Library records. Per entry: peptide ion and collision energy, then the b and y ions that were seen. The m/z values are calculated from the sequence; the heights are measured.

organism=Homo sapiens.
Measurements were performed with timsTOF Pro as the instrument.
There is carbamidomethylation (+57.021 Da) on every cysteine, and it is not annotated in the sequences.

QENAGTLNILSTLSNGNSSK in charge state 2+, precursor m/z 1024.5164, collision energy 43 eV
{321.18, 90} <y3> / {372.15, 45} <b3> / {443.19, 76} <b4>
{492.24, 60} <y5> / {500.21, 59} <b5> / {601.26, 54} <b6>
{606.28, 29} <y6> / {693.32, 100} <y7> / {714.34, 22} <b7>
{806.40, 34} <y8> / {828.38, 45} <b8> / {907.45, 31} <y9>
{941.47, 37} <b9> / {994.48, 51} <y10> / {1054.55, 39} <b10>
{1107.56, 37} <y11> / {1141.58, 21} <b11> / {1220.65, 17} <y12>
{1334.69, 13} <y13> / {1548.82, 27} <y15> / {1605.84, 23} <y16>

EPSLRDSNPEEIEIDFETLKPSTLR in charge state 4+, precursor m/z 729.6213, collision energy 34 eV
{351.22, 56} <y6^2+> / {427.22, 34} <b4> / {476.28, 21} <y4>
{522.81, 45} <y9^2+> / {563.26, 49} <b10^2+> / {573.34, 100} <y5>
{596.34, 73} <y10^2+> / {627.78, 41} <b11^2+> / {653.85, 61} <y11^2+>
{684.33, 35} <b12^2+> / {698.35, 26} <b6> / {701.43, 26} <y6>
{710.40, 77} <y12^2+> / {774.92, 70} <y13^2+> / {785.38, 11} <b7>
{814.51, 34} <y7> / {831.46, 67} <y14^2+> / {895.98, 35} <y15^2+>
{899.42, 25} <b8> / {915.56, 33} <y8> / {960.50, 26} <y16^2+>
{996.47, 27} <b9> / {1044.60, 33} <y9> / {1125.52, 26} <b10>
{1191.67, 21} <y10> / {1306.70, 16} <y11>

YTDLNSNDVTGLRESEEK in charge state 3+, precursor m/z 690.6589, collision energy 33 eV
{276.16, 46} <y2> / {380.15, 39} <b3> / {492.23, 37} <y4>
{493.23, 23} <b4> / {524.77, 60} <y9^2+> / {574.30, 46} <y10^2+>
{607.27, 49} <b5> / {631.81, 100} <y11^2+> / {732.35, 39} <y13^2+>
{777.37, 37} <y6> / {789.37, 56} <y14^2+> / {789.87, 50} <b14^2+>
{808.35, 20} <b7> / {845.92, 69} <y15^2+> / {890.46, 30} <y7>
{897.91, 54} <b16^2+> / {903.43, 53} <y16^2+> / {947.48, 22} <y8>
{953.95, 48} <y17^2+> / {1048.53, 45} <y9> / {1147.60, 48} <y10>
{1376.67, 22} <y12>

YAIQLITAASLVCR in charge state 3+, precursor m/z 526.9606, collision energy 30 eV
{335.15, 33} <y2> / {348.19, 48} <b3> / {434.22, 100} <y3>
{476.25, 73} <b4> / {547.30, 28} <y4> / {589.33, 57} <b5>
{634.33, 62} <y5> / {702.42, 21} <b6> / {705.37, 39} <y6>
{776.41, 59} <y7> / {803.47, 30} <b7> / {877.46, 33} <y8>

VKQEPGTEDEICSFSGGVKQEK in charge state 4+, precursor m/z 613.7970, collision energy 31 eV
{276.16, 31} <y2> / {356.23, 22} <b3> / {404.21, 58} <y3>
{416.73, 41} <y8^2+> / {435.22, 12} <b8^2+> / {485.27, 49} <b4>
{490.26, 100} <y9^2+> / {532.31, 40} <y4> / {533.78, 66} <y10^2+>
{557.26, 31} <b10^2+> / {613.80, 38} <y11^2+> / {613.80, 53} <b11^2+>
{639.35, 13} <b6> / {670.34, 90} <y12^2+> / {688.40, 48} <y6>
{734.86, 14} <y13^2+> / {740.39, 49} <b7> / {745.42, 32} <y7>
{792.37, 67} <y14^2+> / {832.45, 32} <y8> / {856.89, 49} <y15^2+>
{907.42, 53} <y16^2+> / {979.52, 34} <y9> / {984.45, 25} <y18^2+>
{984.46, 22} <b9> / {1066.55, 31} <y10> / {1113.51, 20} <b10>
{1226.58, 18} <y11> / {1226.59, 14} <b11>

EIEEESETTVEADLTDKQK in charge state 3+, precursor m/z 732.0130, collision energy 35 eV
{372.18, 29} <b3> / {501.22, 32} <b4> / {573.80, 71} <y10^2+>
{619.34, 22} <y5> / {674.85, 100} <y12^2+> / {732.43, 47} <y6>
{782.89, 60} <y14^2+> / {847.41, 53} <y15^2+> / {911.93, 92} <y16^2+>
{976.45, 43} <y17^2+> / {1047.53, 19} <y9> / {1146.60, 20} <y10>
{1247.65, 35} <y11> / {1575.69, 48} <b14>

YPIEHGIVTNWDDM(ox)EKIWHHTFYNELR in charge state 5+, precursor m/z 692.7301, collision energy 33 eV
{266.15, 52} <y4^2+> / {288.20, 89} <y2> / {417.25, 45} <y3>
{531.29, 64} <y4> / {540.27, 68} <y8^2+> / {640.31, 100} <b5>
{694.35, 69} <y5> / {697.33, 64} <b6> / {758.38, 53} <y11^2+>
{822.43, 80} <y12^2+> / {841.42, 55} <y6> / {886.95, 81} <y13^2+>
{942.47, 95} <y7> / {1079.53, 40} <y8> / {1216.59, 22} <y9>

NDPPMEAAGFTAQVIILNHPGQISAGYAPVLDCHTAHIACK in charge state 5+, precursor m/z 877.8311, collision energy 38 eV
{327.13, 100} <b3> / {469.24, 68} <y8^2+> / {491.26, 49} <y4>
{684.27, 62} <b6> / {800.41, 47} <y7> / {826.34, 45} <b8>
{1010.50, 8} <b19^2+> / {1183.57, 48} <y22^2+> / {1521.73, 50} <y13>